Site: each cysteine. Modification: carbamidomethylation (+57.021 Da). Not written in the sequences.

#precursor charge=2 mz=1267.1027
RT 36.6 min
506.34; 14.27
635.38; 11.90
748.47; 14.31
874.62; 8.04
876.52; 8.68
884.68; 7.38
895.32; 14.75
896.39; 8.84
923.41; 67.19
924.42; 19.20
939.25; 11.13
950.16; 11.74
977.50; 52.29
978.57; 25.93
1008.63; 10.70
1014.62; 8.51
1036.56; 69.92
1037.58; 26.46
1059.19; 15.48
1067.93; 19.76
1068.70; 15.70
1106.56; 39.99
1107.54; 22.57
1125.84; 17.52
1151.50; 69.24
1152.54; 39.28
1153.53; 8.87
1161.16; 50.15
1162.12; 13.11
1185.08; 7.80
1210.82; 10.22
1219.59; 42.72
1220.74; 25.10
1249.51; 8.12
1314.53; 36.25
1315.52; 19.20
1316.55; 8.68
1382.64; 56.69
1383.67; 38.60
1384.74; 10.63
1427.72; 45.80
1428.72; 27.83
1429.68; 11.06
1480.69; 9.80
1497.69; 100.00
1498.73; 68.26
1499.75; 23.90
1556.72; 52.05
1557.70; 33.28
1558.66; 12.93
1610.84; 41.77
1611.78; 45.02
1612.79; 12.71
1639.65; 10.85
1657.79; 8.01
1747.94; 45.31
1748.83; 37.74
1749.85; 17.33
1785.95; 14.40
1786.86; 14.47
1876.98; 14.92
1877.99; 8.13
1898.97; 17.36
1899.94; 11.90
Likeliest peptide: IVADEEEHIDYLETQLELMDK
Confidence: very high
PTMs: none; Formula: C110H173N25O41S; Error: -1.3 ppm; Matched intensity: 89%; Bond coverage: 16 of 20; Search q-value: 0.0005; Protein match: Bacterioferritin BfrA (bfr, P9WPQ9); Protein positions: 123-143; Species: Mycobacterium tuberculosis; Observed mass: 2532.191 Da
Peak annotations: y4 (506.34), y5 (635.38), y6 (748.47), y7 (876.52), y8 (977.50), y9 (1106.56), y10 (1219.59), y11 (1382.64), y12 (1497.69), y13 (1610.84), y14 (1747.94), y14++ (874.62), y15 (1876.98), y15++ (939.25), y17++ (1067.93), y18++ (1125.84), y19++ (1161.16), y20++ (1210.82), b8 (923.41), b9 (1036.56), b10 (1151.50), b11 (1314.53), b12 (1427.72), b13 (1556.72), b14 (1657.79), b15 (1785.95), b16 (1898.97), b16++ (950.16), b17++ (1014.62), y12-NH3 (1480.69), b14-H2O (1639.65), b15-H2O++ (884.68), b20-H2O++ (1185.08), a8 (895.32), b8 isotope (924.42), y8 isotope (978.57), b9 isotope (1037.58), y9 isotope (1107.54), b10 isotope (1152.54), y10 isotope (1220.74), b11 isotope (1315.52), y11 isotope (1383.67), b12 isotope (1428.72), y12 isotope (1498.73), b13 isotope (1557.70), y13 isotope (1611.78), y14 isotope (1748.83), b15 isotope (1786.86), y15 isotope (1877.99), b16 isotope (1899.94)

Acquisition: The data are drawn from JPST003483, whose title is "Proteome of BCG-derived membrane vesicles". The biological material was derived from Mycobacterium tuberculosis variant bovis BCG. Experimental condition: strain: BCG; material: membrane vesicles; extract: SDS-PAGE in-gel tryptic digest. The protease here was trypsin. For these measurements the instrument was LTQ Orbitrap Velos Pro. Expect fragment mass errors of up to 0.5 m/z.